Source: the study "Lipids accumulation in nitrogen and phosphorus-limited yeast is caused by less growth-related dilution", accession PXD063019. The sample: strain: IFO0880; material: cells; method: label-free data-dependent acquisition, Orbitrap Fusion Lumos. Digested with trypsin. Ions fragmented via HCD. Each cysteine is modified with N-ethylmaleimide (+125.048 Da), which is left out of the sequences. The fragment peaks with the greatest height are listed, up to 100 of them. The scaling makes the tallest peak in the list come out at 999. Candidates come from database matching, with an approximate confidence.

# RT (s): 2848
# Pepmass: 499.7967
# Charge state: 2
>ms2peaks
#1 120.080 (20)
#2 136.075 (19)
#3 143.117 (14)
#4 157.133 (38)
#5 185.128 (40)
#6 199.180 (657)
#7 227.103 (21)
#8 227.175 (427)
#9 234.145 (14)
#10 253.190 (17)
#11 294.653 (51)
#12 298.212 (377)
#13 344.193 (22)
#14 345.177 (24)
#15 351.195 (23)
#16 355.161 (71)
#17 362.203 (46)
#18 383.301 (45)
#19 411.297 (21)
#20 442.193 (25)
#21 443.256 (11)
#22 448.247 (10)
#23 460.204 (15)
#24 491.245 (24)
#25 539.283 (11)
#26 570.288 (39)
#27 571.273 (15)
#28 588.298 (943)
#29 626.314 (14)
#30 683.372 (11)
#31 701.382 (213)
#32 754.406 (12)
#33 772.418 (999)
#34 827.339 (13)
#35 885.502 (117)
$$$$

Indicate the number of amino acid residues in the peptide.
The peptide has 9 residues.

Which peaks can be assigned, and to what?
234.145 (y2), 362.203 (y3), 491.245 (y4), 588.298 (y5), 294.653 (y5++), 701.382 (y6), 351.195 (y6++), 772.418 (y7), 885.502 (y8), 443.256 (y8++), 227.175 (b2), 298.212 (b3), 411.297 (b4), 344.193 (y3-H2O), 345.177 (y3-NH3), 570.288 (y5-H2O), 571.273 (y5-NH3), 683.372 (y6-H2O), 754.406 (y7-H2O), 199.180 (a2), 383.301 (a4), 157.133 (int LA-CO), 185.128 (int LA), 227.103 (int PE), 355.161 (int PEQ), 442.193 (int PEQS)

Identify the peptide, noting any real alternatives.
1. LLALPEQSK (prob. 99%)